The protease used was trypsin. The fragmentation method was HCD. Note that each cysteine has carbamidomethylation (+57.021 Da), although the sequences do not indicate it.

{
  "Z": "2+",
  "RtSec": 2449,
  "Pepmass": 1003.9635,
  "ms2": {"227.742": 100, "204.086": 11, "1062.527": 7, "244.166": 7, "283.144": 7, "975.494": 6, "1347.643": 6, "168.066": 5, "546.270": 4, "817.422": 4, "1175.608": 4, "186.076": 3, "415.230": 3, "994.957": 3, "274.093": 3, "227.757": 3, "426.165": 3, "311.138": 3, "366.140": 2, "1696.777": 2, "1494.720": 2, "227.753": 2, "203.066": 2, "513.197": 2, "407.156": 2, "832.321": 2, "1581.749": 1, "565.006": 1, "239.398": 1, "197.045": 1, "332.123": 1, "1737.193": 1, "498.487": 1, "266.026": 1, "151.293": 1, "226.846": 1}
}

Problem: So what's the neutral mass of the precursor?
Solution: The expression (m/z − 1.00728) × 2 evaluates to 2005.912 Da.

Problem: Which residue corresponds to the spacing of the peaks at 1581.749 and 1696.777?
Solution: The gap equals 115.028 and corresponds to aspartate (D), which has a residue mass of 115.027.

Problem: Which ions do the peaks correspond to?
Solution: 244.166 (y2+), 283.144 (a2+), 311.138 (b2+), 407.156 (internal DSFG), 415.230 (y4+), 426.165 (b3+), 513.197 (b4+), 546.270 (y5+), 817.422 (y8+), 832.321 (b7+), 975.494 (y10+), 994.957 (precursor-H2O++), 1062.527 (y11+), 1175.608 (y12+), 1347.643 (y14+), 1494.720 (y15+), 1581.749 (y16+), 1696.777 (y17+)

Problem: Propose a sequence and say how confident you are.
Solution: YFDSFGDLSSASAIMGNPK (confidence 99%)

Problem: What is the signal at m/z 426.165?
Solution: You are looking at b3+ at m/z 426.165, which corresponds to the first 3 residues (YFD), charge 1+.